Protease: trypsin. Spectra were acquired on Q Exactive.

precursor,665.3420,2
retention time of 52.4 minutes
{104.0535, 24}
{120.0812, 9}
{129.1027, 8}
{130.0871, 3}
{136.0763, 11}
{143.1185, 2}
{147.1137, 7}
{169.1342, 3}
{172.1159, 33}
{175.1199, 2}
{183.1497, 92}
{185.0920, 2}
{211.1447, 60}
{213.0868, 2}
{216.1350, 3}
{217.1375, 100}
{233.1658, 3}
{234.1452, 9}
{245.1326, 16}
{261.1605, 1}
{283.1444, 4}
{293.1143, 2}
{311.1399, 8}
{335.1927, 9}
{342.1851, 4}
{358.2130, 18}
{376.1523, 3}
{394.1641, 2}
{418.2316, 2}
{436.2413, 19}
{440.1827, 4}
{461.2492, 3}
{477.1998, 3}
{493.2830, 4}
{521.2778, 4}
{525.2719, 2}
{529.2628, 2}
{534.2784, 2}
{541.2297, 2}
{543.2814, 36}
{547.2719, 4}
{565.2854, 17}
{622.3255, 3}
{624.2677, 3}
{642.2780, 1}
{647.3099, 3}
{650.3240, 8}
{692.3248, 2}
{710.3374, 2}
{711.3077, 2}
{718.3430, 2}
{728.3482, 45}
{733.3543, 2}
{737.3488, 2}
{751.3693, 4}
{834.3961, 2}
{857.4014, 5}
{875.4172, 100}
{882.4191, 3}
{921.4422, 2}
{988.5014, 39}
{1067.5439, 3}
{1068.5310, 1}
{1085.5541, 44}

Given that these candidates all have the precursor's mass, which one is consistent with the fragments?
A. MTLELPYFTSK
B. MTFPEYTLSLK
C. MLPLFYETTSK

C, i.e. MLPLFYETTSK. Matches (b and y ions) = 3 for A, 1 for B and 13 for C.

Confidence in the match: confident
Peaks accounted for:
* 217.1375 = a2
* 875.4172 = y7
* 183.1497 = internal LP-28
* 211.1447 = internal LP
* 728.3482 = y6
* 1085.5541 = y9
* 988.5014 = y8
* 543.2814 = y9^2
* 104.0535 = imm(M)
* 436.2413 = y4
* 358.2130 = internal PLF
* 565.2854 = y5
* 245.1326 = b2
* 136.0763 = imm(Y)
* 120.0812 = imm(F)
* 234.1452 = y2
* 335.1927 = y3
* 129.1027 = y1-18
* 650.3240 = internal PLFYE
* 311.1399 = internal FY
* 147.1137 = y1
* 857.4014 = y7-18
* 521.2778 = internal PLFY
* 283.1444 = y5^2
* 440.1827 = internal FYE
* 751.3693 = internal PLFYET
* 547.2719 = y5-18
* 342.1851 = b3
* 130.0871 = y1-17
* 376.1523 = internal YET-18
* 1067.5439 = y9-18
* 216.1350 = y2-18
* 233.1658 = internal LF-28
* 418.2316 = y4-18
* 293.1143 = internal YE
* 541.2297 = internal FYET
* 710.3374 = y6-18
* 394.1641 = internal YET
* 534.2784 = y9-18^2
* 1068.5310 = y9-17
* 261.1605 = internal LF